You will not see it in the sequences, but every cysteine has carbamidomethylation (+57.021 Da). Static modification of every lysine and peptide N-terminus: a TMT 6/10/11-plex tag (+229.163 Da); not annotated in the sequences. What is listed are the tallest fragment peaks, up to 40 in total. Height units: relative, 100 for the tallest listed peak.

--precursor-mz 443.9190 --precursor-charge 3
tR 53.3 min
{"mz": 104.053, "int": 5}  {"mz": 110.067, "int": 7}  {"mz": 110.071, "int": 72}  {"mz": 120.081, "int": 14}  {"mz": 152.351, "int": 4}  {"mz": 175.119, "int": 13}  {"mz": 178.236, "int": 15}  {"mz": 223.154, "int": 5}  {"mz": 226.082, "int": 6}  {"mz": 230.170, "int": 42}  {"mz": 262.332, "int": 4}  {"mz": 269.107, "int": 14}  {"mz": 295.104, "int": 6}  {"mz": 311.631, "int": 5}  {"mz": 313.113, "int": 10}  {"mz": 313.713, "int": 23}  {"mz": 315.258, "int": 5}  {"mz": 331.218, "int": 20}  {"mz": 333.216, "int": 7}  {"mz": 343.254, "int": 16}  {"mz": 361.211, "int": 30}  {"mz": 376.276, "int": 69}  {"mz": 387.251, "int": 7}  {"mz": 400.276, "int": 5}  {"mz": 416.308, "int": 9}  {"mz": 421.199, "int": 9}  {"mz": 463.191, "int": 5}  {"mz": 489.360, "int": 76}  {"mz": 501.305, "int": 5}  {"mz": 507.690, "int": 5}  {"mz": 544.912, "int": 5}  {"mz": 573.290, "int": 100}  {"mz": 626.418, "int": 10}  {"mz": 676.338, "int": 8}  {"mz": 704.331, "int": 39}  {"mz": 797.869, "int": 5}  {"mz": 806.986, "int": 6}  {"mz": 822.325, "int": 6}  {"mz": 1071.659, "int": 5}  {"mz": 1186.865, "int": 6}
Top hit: MPDMHIK (prob. 0.98)
Modified residues: only the fixed ones; Theoretical neutral mass: 1328.7350 Da; Intensity explained: 72%; Bond coverage: 5 of 6; Source protein: AHNAK nucleoprotein (AHNAK, A0ABI8ARF9); Position in protein: 4359-4365; Neutral mass: 1328.735 Da; Stretches of unproven order: P2-D3
Peak assignments:
  104.053 imm(M)
  110.071 imm(H)
  230.170 whole tag
  269.107 MH internal
  313.713 y3++
  333.216 a1
  361.211 b1
  376.276 y1
  421.199 b5++
  489.360 y2
  573.290 b3
  626.418 y3
  676.338 a4
  704.331 b4

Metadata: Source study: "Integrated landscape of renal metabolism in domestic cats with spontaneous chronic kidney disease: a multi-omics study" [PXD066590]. The sample was sourced from Felis catus. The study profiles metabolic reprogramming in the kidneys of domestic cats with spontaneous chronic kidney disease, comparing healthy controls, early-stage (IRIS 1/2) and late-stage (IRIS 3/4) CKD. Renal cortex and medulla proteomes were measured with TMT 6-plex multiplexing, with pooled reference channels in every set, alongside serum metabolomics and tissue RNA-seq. Sample details: material: kidney medulla. The sample was digested using trypsin. Data acquired on Orbitrap Fusion Lumos.